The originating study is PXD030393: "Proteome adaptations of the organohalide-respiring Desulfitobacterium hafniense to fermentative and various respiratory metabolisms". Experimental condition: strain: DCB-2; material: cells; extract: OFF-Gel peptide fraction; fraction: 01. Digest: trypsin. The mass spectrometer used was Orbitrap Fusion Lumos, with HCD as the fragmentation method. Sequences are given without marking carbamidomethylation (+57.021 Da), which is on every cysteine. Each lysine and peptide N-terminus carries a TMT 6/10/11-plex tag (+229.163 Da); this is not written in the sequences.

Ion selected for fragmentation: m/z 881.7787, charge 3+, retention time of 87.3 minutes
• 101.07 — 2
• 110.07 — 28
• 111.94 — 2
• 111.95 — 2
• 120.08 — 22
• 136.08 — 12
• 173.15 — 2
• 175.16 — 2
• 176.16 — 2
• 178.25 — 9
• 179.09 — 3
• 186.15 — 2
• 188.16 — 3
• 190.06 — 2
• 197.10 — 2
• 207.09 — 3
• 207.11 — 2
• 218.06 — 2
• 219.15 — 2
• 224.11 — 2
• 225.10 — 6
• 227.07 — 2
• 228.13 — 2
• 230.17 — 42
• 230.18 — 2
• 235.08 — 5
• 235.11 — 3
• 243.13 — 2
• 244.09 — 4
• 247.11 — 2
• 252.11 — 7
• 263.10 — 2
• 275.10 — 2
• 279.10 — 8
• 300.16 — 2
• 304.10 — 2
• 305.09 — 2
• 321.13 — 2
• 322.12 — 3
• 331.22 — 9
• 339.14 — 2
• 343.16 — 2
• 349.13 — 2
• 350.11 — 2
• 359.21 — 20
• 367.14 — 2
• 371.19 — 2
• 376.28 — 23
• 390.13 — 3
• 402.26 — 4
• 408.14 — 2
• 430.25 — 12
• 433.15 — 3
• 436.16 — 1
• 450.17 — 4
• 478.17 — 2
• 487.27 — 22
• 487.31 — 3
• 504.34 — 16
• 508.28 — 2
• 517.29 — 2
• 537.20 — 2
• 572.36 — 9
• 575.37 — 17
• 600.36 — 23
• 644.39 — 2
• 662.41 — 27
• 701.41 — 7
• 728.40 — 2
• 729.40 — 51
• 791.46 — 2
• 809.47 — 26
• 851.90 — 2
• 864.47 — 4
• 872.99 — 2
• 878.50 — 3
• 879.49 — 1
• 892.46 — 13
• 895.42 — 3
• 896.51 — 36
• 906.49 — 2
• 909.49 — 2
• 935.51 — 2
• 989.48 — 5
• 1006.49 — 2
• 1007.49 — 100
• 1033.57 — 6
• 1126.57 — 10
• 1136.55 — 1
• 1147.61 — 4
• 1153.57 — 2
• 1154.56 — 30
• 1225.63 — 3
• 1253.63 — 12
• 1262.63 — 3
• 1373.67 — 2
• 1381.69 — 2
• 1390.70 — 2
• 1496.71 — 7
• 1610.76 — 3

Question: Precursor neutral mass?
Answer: 2642.314 Da, from (m/z − 1.00728) × 3.

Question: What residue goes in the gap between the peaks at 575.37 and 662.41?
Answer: Observed difference: 87.04. Matching residue: serine (S). Residue mass: 87.03.

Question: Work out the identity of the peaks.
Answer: 376.28 y1; 504.34 y2; 575.37 y3; 662.41 y4; 809.47 y5; 896.51 y6; 1033.57 y7; 517.29 y7++; 1147.61 y8; 1262.63 y9; 1390.70 y10; 359.21 b1; 430.25 b2; 487.27 b3; 600.36 b4; 729.40 b5; 892.46 b6; 1007.49 b7; 1154.56 b8; 1253.63 b9; 1381.69 b10; 1496.71 b11; 1610.76 b12; 487.31 y2-NH3; 644.39 y4-H2O; 791.46 y5-H2O; 878.50 y6-H2O; 879.49 y6-NH3; 508.28 y7-H2O++; 1373.67 y10-NH3; 989.48 b7-H2O; 1136.55 b8-H2O; 331.22 a1; 402.26 a2; 572.36 a4; 701.41 a5; 864.47 a6; 1126.57 a8; 1225.63 a9; 197.10 internal HS-CO; 207.09 internal HS-H2O; 207.11 internal SF-CO; 224.11 internal NH-CO; 225.10 internal HS; 228.13 internal VQ; 235.11 internal SF; 243.13 internal LE; 244.09 internal QD; 252.11 internal NH; 263.10 internal DF; 279.10 internal YD; 300.16 internal GLE; 321.13 internal NHS-H2O; 339.14 internal NHS; 343.16 internal VQD; 367.14 internal DNH; 371.19 internal AGLE; 390.13 internal EYD-H2O; 408.14 internal EYD; 101.07 imm. Q; 110.07 imm. H; 120.08 imm. F; 136.08 imm. Y; 230.17 cleaved tag

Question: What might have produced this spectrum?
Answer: EAGLEYDFVQDNHSFSAQK - confident